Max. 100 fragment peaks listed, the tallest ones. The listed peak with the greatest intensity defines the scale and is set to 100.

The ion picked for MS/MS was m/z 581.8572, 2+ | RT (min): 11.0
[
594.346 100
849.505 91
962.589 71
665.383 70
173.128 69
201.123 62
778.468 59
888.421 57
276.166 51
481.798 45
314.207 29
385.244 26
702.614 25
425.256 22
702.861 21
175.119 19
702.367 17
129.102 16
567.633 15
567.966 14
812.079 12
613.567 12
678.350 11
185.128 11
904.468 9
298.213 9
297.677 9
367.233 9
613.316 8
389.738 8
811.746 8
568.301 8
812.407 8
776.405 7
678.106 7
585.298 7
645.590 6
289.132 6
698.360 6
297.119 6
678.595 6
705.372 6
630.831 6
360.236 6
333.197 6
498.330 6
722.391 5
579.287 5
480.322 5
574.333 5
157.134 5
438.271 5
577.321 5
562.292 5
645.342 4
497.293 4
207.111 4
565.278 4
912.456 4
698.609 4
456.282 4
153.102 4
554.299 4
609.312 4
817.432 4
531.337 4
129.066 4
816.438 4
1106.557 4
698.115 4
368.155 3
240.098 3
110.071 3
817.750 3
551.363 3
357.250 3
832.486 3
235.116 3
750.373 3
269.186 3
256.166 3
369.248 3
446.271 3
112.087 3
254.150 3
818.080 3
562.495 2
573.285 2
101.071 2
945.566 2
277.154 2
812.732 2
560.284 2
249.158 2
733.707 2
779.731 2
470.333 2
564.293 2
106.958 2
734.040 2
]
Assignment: TVIALAPHGKR (very high, 99%)
Mods: none
Mass error: +1.4 ppm
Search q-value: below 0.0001
From protein: Transcriptional regulator, MarR family with acetyltransferase activity (Amuc_0834, B2UQD2)
Position in protein: 96-106
Residues whose order the peaks leave open: G9-K10
Fragment matches:
| m/z | ion |
|---|---|
| 110.071 | imm H |
| 112.087 | imm R-NH3 |
| 157.134 | internal-IA-CO |
| 173.128 | a2+ |
| 175.119 | y1+ |
| 185.128 | internal-IA |
| 201.123 | b2+ |
| 256.166 | internal-ALA |
| 297.677 | y5++ |
| 298.213 | internal-IAL |
| 314.207 | b3+ |
| 333.197 | y6++ |
| 357.250 | a4+ |
| 360.236 | y3+ |
| 367.233 | b4-H2O+ |
| 369.248 | internal-IALA |
| 385.244 | b4+ |
| 389.738 | y7++ |
| 425.256 | y8++ |
| 470.333 | a5+ |
| 480.322 | b5-H2O+ |
| 481.798 | y9++ |
| 497.293 | y4+ |
| 498.330 | b5+ |
| 531.337 | y10++ |
| 577.321 | y5-NH3+ |
| 594.346 | y5+ |
| 665.383 | y6+ |
| 778.468 | y7+ |
| 832.486 | y8-NH3+ |
| 849.505 | y8+ |
| 945.566 | y9-NH3+ |
| 962.589 | y9+ |
Likely also present: EQGAAMQTAVR, charge 2, m/z 581.29; its peaks: y4+ 446.271, y5+ 574.333, y6+ 705.372, y7+ 776.405, y9+ 904.468

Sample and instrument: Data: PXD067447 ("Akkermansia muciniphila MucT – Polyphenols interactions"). The sample originates from Akkermansia muciniphila ATCC BAA-835. Digest: trypsin. The spectra come from Orbitrap Exploris 480, and fragmentation was by HCD.